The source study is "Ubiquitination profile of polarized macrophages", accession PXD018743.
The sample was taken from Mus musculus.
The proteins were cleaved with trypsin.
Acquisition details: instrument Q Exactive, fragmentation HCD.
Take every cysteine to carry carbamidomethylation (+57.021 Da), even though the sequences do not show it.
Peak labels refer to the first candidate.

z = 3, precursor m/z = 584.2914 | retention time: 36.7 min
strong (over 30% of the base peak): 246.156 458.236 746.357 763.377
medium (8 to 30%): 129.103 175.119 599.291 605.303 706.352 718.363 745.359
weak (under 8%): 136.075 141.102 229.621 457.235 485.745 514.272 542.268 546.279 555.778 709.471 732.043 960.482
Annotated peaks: {"175.12": "y1 +R", "246.16": "y2 +A", "458.24": "y4 +PD", "229.62": "y4²⁺", "605.30": "y5 +F", "706.35": "y6 +T", "763.38": "y7 +G", "542.27": "b4", "599.29": "b5 +G", "746.36": "b6 +F", "745.36": "y7-H2O", "485.75": "b7-H2O²⁺", "514.27": "a4", "718.36": "a6"}
Suggested sequence: RQQEGFK[GG]GTFPDAR (0.99)
Mods: a diglycine remnant of ubiquitin on K7 | Molecular formula: C75H115N25O24 | Error: -1.3 ppm | Backbone bonds with an ion: 9 of 13 | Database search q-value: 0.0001 | Organism: Mus musculus | Order taken from the database: R1-E4, P11-D12